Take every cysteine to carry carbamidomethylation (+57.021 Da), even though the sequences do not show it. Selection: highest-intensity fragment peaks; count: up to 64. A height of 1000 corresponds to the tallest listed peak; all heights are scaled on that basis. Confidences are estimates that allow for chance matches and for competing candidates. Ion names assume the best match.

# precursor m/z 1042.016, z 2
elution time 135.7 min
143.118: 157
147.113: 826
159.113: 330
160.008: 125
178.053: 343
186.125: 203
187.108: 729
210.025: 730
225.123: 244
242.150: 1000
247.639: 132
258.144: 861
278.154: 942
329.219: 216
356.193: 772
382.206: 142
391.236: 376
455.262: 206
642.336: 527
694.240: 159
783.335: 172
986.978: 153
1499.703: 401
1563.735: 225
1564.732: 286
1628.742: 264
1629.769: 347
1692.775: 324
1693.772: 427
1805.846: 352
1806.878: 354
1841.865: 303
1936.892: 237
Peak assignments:
- 147.113: y1
- 278.154: y2
- 391.236: y3
- 1499.703: y12
- 1628.742: y13
- 1841.865: y15
- 242.150: b2
- 356.193: b3
- 455.262: b4
- 1563.735: b13
- 1692.775: b14
- 1805.846: b15
- 1936.892: b16
- 225.123: b2-NH3
- 1564.732: b13 isotope
- 1693.772: b14 isotope
Proposed peptide: IQNVEGDVFRFEEELMK
Assignment confidence: secure, 99%
Runners-up: none
Modifications: none; Elemental formula: C92H143N23O30S; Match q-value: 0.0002; Source protein: Uncharacterized protein (LtaPh_0805500, A0A640KEM1); Position in protein: 224-240; Protein's organism: Leishmania tarentolae; Measured neutral mass: 2082.017 Da

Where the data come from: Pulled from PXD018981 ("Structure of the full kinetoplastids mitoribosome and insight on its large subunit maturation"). The study covers Leishmania tarentolae and Trypanosoma cruzi cruzi. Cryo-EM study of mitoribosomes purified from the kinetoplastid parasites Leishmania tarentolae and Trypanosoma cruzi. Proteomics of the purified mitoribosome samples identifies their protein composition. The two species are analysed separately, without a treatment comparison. Proteins were proteolysed with trypsin. MS/MS acquired on Q Exactive.